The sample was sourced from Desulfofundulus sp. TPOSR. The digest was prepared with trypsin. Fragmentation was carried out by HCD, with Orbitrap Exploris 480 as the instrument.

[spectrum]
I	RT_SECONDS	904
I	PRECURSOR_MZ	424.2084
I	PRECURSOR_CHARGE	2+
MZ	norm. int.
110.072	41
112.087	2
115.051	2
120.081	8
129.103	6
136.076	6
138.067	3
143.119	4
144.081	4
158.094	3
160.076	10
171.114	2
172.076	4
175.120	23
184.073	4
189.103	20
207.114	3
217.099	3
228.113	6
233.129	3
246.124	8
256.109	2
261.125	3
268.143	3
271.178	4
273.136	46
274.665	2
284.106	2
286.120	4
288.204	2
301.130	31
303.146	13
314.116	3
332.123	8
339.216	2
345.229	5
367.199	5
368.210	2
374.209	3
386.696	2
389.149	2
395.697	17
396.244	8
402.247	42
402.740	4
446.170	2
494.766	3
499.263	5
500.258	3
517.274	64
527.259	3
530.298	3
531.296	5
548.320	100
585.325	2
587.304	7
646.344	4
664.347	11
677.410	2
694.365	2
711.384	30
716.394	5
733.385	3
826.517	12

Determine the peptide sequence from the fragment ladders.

The precursor ion (m/z 424.2084, charge 2+) has a neutral mass of 846.402 Da.

y ladder, starting at 19.018 for water plus a proton, read from the C-terminus:
y1 175.120: +156.102 = R
y2 288.204: +113.084 = L/I
y3 345.229: +57.025 = G
y4 402.247: +57.018 = G
y5 517.274: +115.027 = D
y6 664.347: +147.073 = F
Delta mass, final y ion to intact peptide (MH+): 183.06 = residues not identified by this step

b ions: N-terminus first, starting mass one proton (1.007):
b(n) 115.051: +114.044 = tentatively N, or G + G
b(n) 184.073: +69.022 = S(-18.01)
b(n) 446.170: +262.097 = perhaps D + F, or M + M (order unknown)

These singly charged ions give only part of the sequence: {114.044}S[-18.0106]FDGGLR. L = Leu or Ile.

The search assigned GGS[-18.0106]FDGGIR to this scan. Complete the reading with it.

114.044 Da is GG, whose residues add up to 114.043.
Whole peptide: calculated 846.398 Da, measured 846.402.

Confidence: very likely
Peak annotations: 112.09: imm. R-NH3, 115.05: b2, 120.08: imm. F, 158.09: y1-NH3, 175.12: y1, 184.07: b3, 271.18: y2-NH3, 288.20: y2, 314.12: internal S[-18.0106]FD-H2O, 332.12: internal S[-18.0106]FD, 345.23: y3, 386.70: y8-H2O^2+, 389.15: internal GS[-18.0106]FD, 395.70: y8^2+, 402.25: y4, 446.17: b5, 499.26: y5-H2O, 517.27: y5, 664.35: y6